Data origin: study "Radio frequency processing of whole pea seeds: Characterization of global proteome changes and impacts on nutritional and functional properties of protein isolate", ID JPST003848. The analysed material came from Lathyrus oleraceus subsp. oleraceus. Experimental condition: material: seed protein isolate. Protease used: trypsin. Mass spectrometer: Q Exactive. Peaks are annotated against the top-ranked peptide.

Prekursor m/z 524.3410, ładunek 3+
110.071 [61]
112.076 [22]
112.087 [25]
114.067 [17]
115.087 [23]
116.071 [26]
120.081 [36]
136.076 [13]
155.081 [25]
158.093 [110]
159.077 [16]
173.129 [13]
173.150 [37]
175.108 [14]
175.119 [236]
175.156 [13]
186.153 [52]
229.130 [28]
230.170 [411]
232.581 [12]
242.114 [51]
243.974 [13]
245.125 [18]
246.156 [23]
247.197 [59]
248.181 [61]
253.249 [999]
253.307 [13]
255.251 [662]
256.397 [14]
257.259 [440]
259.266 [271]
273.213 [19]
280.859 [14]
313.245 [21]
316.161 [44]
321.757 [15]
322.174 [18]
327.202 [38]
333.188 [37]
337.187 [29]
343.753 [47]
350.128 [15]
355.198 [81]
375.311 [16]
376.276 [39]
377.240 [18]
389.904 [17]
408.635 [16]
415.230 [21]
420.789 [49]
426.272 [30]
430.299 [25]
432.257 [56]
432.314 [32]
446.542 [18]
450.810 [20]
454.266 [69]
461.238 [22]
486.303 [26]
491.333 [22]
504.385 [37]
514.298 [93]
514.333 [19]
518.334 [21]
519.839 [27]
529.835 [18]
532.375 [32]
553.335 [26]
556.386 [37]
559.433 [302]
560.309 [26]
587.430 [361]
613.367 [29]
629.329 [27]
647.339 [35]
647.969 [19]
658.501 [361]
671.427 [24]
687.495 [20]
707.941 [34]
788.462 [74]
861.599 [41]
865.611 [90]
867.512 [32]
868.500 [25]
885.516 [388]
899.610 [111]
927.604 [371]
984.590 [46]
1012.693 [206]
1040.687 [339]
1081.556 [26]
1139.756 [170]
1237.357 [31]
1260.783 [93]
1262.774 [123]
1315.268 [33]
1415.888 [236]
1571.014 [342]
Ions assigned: 175.119 y1, 246.156 y2, 333.188 y3, 432.257 y4, 788.462 y8, 885.516 y9, 984.590 y10, 587.430 b1, 343.753 b2^2, 420.789 b4^2, 927.604 b5, 1040.687 b6, 1139.756 b7, 158.093 y1-NH3, 229.130 y2-NH3, 316.161 y3-NH3, 415.230 y4-NH3, 514.298 y5-NH3, 867.512 y9-H2O, 559.433 a1, 658.501 a2, 899.610 a5, 1012.693 a6, 518.334 prec-H2O^3, 1571.014 prec, 242.114 internal PGS, 355.198 internal PGSL, 454.266 internal PGSLV, 553.335 internal PGSLVV, 112.087 immonium R-NH3, 230.170 cleaved tag
Possible peptides: {"(tmt)-K(tmt)VPGSLVVSAR": 0.99}
PTMs: a TMT 6/10/11-plex tag on the N-terminus and a TMT 6/10/11-plex tag on K1; Formula: C65[13C]8H129N17[15N]2O18; Theoretical neutral mass: 1569.9972 Da; Precursor error: +2.5 ppm; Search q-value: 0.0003; Organism: Pisum sativum; Stretches of unproven order: none